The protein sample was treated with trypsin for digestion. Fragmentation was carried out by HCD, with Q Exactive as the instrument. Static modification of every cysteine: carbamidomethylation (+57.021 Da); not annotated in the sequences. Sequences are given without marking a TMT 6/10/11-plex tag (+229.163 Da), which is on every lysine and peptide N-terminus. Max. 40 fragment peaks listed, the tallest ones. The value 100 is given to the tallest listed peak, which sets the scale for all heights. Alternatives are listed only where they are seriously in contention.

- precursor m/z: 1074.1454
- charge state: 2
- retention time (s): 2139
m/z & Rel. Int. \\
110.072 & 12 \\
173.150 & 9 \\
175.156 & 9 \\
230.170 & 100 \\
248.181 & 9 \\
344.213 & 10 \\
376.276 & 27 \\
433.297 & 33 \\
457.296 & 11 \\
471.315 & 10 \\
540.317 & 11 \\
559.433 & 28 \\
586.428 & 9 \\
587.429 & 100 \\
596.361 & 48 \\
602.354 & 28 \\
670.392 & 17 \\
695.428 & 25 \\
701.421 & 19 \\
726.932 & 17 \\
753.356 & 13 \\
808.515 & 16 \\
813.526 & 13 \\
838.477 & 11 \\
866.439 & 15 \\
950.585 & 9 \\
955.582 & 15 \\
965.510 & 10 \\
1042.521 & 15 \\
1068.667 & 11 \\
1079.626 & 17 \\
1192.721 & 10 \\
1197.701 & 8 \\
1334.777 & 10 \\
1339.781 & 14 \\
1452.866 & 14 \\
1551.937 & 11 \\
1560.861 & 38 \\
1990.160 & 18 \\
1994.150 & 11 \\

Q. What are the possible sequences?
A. KPEHELFLVYGK (very strong)

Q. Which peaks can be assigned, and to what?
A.
110.072 imm. H
230.170 intact tag
376.276 y1
433.297 y2
559.433 a1
587.429 b1
596.361 y3
670.392 b7++
695.428 y4
726.932 b8++
753.356 internal PEHELF
808.515 y5
813.526 b3
950.585 b4
955.582 y6
1068.667 y7
1079.626 b5
1192.721 b6
1197.701 y8
1334.777 y9
1339.781 b7
1452.866 b8
1551.937 b9
1560.861 y11

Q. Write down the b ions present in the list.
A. b1, b3, b4, b5, b6, b7, b8 and b9.

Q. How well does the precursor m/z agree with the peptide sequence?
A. Calc. m/z 1074.1452, error +0.2 ppm.